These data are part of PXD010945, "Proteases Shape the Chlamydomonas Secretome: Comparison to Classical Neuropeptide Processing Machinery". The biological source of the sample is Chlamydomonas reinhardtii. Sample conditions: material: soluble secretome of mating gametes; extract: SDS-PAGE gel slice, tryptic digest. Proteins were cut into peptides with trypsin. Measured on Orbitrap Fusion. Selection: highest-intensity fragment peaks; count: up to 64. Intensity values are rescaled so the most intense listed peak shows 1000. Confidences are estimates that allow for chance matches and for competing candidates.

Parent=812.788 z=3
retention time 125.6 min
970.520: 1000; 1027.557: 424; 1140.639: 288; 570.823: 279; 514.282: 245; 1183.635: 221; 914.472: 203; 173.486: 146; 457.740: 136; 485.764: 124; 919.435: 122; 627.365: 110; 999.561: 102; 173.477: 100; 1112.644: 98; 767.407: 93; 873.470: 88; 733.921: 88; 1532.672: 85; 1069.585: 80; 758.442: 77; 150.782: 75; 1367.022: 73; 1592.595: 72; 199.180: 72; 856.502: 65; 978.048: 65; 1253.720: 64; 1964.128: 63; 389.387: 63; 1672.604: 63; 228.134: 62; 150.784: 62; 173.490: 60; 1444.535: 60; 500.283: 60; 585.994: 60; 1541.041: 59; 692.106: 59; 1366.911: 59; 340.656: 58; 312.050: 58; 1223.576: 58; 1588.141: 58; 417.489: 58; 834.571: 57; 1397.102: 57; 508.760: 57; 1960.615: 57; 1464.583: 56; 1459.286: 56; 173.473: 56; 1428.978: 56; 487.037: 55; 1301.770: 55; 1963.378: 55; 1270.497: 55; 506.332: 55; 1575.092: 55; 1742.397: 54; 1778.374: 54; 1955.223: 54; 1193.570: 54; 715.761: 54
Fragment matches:
- y6, 758.442
- y7, 873.470
- y8, 970.520
- y8++, 485.764
- y9, 1069.585
- y10, 1183.635
- b7, 767.407
- b8, 914.472
- b8++, 457.740
- b9, 1027.557
- b9++, 514.282
- b10, 1140.639
- b10++, 570.823
- b11, 1253.720
- b11++, 627.365
- b13++, 733.921
- a9, 999.561
- a10, 1112.644
- internal IN, 228.134
Proposed peptide: EGIRPDVFLLINVPDELLVER
Match confidence: strong
Mods: none | Matched intensity: 57% | Cleavages seen: 9 of 20 | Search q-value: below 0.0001 | Protein: adenylate kinase (CHLRE_12g494850v5, A8JDN2) | Residues: 134-154 | Taxon: Chlamydomonas reinhardtii